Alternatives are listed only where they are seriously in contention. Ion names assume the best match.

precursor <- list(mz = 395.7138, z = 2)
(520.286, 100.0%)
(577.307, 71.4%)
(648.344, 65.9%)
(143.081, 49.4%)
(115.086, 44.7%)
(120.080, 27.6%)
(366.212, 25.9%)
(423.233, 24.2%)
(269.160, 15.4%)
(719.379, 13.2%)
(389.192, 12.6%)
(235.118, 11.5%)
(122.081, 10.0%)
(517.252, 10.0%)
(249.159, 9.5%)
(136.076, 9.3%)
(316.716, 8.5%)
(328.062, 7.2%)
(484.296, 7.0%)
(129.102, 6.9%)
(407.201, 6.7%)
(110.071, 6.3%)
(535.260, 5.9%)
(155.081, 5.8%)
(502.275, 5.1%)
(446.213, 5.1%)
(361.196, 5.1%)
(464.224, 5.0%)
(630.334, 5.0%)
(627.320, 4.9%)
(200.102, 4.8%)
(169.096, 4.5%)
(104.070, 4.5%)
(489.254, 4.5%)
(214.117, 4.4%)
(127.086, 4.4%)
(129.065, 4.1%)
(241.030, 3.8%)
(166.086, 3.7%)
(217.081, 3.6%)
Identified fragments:
  110.071 imm. H
  115.086 a(2)
  127.086 internal-GP-28
  129.065 internal-AG
  143.081 b(2)
  155.081 internal-GP
  200.102 internal-AAG
  214.117 b(3)
  235.118 internal-PH
  269.160 y(2)
  366.212 y(3)
  389.192 internal-PGPH
  407.201 b(6)-18
  423.233 y(4)
  520.286 y(5)
  577.307 y(6)
  648.344 y(7)
  719.379 y(8)
What it could be:
1. AAAGPGPHL, probability 99%
Elemental formula: C35H55N11O10; Monoisotopic mass: 789.4133 Da; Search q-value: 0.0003; From protein: Zinc finger protein ZIC 5 (ZIC5, Q96T25); Residues the ladder does not order: H8-L9

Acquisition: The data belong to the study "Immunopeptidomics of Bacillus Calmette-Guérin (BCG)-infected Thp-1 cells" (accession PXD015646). PMA-differentiated THP-1 cells infected with BCG-GFP; lysis, immunoprecipitation with W6/32 (HLA class I), acid elution, RP-HPLC cleanup into two pooled fractions (odd/even); nanoLC-MS/MS on Orbitrap Fusion Lumos, HCD, searched with no enzyme specificity. Digestion: none; peptides measured without protease treatment. Source instrument: Orbitrap Fusion Lumos.